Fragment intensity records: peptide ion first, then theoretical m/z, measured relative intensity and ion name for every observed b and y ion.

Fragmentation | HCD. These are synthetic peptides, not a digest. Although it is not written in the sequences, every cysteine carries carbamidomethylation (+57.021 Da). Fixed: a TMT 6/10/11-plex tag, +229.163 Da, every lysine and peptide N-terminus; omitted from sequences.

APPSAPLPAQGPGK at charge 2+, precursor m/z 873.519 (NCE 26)
301.207=240 "b1"
376.276=10 "y1"
398.260=30 "b2"
442.264=10 "y7^2+"
530.350=40 "y3"
547.332=10 "y9^2+"
582.345=20 "b4"
587.371=60 "y4"
653.382=90 "b5"
674.893=20 "y12^2+"
715.430=20 "y5"
723.419=999 "y13^2+"
863.519=60 "b7"
883.520=100 "y7"
1093.657=80 "y9"
1159.667=20 "b10"
1164.694=10 "y10"
1216.689=10 "b11"
1348.779=20 "y12"
1445.831=90 "y13"

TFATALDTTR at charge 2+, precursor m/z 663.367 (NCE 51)
175.119=999 "y1"
276.167=160 "y2"
331.218=589 "b1"
377.214=559 "y3"
478.286=519 "b2"
492.241=60 "y4"
549.323=529 "b3"
605.325=30 "y5"
650.371=450 "b4"
676.362=30 "y6"
721.408=150 "b5"
777.410=20 "y7"
834.492=10 "b6"
949.519=20 "b7"

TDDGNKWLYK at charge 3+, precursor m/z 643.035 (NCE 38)
331.218=133 "b1"
376.276=733 "y1"
446.245=466 "b2"
539.339=666 "y2"
545.301=400 "b6^2+"
561.272=932 "b3"
598.384=133 "y5^2+"
638.340=466 "b7^2+"
652.423=400 "y3"
683.916=999 "y7^2+"
694.882=400 "b8^2+"
732.336=67 "b5"
741.429=333 "y8^2+"
776.414=200 "b9^2+"
798.943=200 "y9^2+"
838.502=333 "y4"
1596.879=67 "y9"

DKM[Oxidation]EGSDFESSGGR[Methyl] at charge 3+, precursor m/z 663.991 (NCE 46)
189.135=709 "y1"
246.156=80 "y2"
303.178=250 "y3"
345.197=999 "b1"
351.731=210 "b2^2+"
390.210=320 "y4"
477.242=829 "y5"
561.797=20 "b6^2+"
606.284=200 "y6"
619.310=110 "b7^2+"
753.353=869 "y7"
868.380=140 "y8"
955.412=80 "y9"
1012.433=230 "y10"
1141.476=110 "y11"

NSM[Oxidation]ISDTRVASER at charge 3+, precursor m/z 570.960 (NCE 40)
175.119=170 "y1"
344.213=40 "b1"
359.204=30 "y6^2+"
391.194=20 "y3"
409.728=999 "y7^2+"
431.245=60 "b2"
462.231=70 "y4"
561.299=110 "y5"
567.299=10 "y10^2+"
578.281=30 "b3"
893.424=20 "b6"

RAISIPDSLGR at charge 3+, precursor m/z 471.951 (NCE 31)
175.119=160 "y1"
193.639=70 "b1^2+"
229.158=60 "b2^2+"
232.140=40 "y2"
285.700=40 "b3^2+"
322.672=669 "y6^2+"
329.216=500 "b4^2+"
345.224=40 "y3"
379.214=10 "y7^2+"
385.758=320 "b5^2+"
432.257=709 "y4"
434.284=50 "b6^2+"
491.798=829 "b7^2+"
535.314=270 "b8^2+"
547.283=280 "y5"
570.393=20 "b3"
591.856=90 "b9^2+"
620.367=130 "b10^2+"
644.336=999 "y6"
657.424=150 "b4"
757.420=60 "y7"
770.509=160 "b5"
844.452=50 "y8"
957.536=30 "y9"
982.588=10 "b7"
1028.573=20 "y10"
1069.620=30 "b8"

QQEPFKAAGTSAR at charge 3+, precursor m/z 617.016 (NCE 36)
120.081=20 "immonium F"
175.119=549 "y1"
246.156=50 "y2"
333.188=30 "y3"
358.229=350 "b1"
434.236=10 "y4"
486.287=240 "b2"
491.257=100 "y5"
495.798=80 "y8^2+"
562.294=160 "y6"
569.333=20 "y9^2+"
608.858=380 "b6^2+"
615.330=589 "b3"
617.859=999 "y10^2+"
633.331=220 "y7"
644.377=260 "b7^2+"
679.895=230 "b8^2+"
682.380=160 "y11^2+"
708.406=200 "b9^2+"
746.409=390 "y12^2+"
758.930=150 "b10^2+"
802.446=300 "b11^2+"
837.964=430 "b12^2+"
859.451=80 "b5"
990.589=50 "y8"
1137.658=30 "y9"
1234.711=150 "y10"

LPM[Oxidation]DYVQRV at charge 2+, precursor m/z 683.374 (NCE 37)
274.187=30 "y2"
343.254=999 "b1"
402.246=40 "y3"
440.307=20 "b2"
501.314=30 "y4"
512.250=30 "y8^2+"
587.342=20 "b3"
624.834=20 "b8^2+"
664.378=400 "y5"
702.369=100 "b4"
779.405=50 "y6"
865.433=40 "b5"
964.501=20 "b6"
1023.493=70 "y8"